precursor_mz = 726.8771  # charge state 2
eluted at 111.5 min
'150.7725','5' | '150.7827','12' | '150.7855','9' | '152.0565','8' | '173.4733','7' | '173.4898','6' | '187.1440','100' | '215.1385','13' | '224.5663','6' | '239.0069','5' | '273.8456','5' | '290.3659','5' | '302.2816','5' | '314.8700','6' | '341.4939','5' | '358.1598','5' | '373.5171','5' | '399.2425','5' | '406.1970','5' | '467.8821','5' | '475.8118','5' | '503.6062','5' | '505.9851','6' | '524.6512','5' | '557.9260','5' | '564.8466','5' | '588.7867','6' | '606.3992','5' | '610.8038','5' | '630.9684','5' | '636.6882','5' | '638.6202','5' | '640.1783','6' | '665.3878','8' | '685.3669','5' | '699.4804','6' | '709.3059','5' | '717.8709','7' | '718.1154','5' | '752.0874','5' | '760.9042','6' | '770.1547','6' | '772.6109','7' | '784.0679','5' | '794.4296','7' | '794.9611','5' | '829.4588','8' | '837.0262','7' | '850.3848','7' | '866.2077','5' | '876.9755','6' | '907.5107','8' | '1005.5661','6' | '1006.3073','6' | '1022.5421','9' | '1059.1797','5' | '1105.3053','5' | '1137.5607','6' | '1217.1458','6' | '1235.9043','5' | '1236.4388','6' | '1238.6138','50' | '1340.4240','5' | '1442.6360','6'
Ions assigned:
ion	m/z
a2+	187.14
b2+	215.14
internal-DLE	358.16
internal-LEY	406.20
y10-H2O++	610.80
y5+	665.39
p-H2O++	717.87
y6+	794.43
y7+	907.51
y8+	1022.54
y9+	1137.56
y10+	1238.61
Match: TITDDLEYLIEK
Match confidence: 0.99
Modifications: none; Molecular formula: C65H105N13O24; Monoisotopic mass: 1451.7395 Da; Share of listed intensity explained: 42%; Bonds covered: 6 of 11; Measured neutral mass: 1451.740 Da; Residues whose order the peaks leave open: T1-I2, Y8-K12

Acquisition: This sample is of Chlamydomonas reinhardtii origin. Experimental condition: material: soluble secretome of mating gametes; extract: SDS-PAGE gel slice, tryptic digest. Proteins were cut into peptides with trypsin. The instrument in this experiment was Orbitrap Fusion.